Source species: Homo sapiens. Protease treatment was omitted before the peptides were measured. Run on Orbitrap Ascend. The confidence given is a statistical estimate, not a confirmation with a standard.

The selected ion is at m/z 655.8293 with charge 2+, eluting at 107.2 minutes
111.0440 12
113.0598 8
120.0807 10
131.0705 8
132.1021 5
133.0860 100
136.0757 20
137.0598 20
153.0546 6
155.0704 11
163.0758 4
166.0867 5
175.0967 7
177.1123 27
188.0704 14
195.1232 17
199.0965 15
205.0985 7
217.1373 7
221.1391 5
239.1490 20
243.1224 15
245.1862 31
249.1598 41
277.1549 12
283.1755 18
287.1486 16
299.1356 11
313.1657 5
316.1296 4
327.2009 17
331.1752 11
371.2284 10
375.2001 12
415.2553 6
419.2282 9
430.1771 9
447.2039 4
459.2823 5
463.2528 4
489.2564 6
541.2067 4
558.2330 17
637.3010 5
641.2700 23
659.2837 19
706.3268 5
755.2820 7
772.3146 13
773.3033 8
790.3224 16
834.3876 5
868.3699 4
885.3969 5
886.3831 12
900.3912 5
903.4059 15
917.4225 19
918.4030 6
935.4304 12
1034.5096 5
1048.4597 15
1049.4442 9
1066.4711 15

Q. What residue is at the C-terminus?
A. L/I, that is, leucine or isoleucine.

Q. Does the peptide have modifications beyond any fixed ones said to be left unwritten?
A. No, nothing to report.

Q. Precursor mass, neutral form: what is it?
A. 1309.644 Da, obtained as 2 × (m/z − 1.00728).

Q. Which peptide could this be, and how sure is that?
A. IYPSNMQTMLL (prob. 0.99)

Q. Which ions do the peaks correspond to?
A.
- y1, 132.1021
- Imm-Y, 136.0757
- y2, 245.1862
- a2, 249.1598
- b2, 277.1549
- PSN internal, 299.1356
- PSNM internal, 430.1771
- PSNMQ internal, 558.2330
- PSNMQT internal, 659.2837
- b6, 706.3268
- b7, 834.3876
- b8-H2O, 917.4225
- b8-NH3, 918.4030
- b8, 935.4304
- y9, 1034.5096
- b9-H2O, 1048.4597
- b9-NH3, 1049.4442
- b9, 1066.4711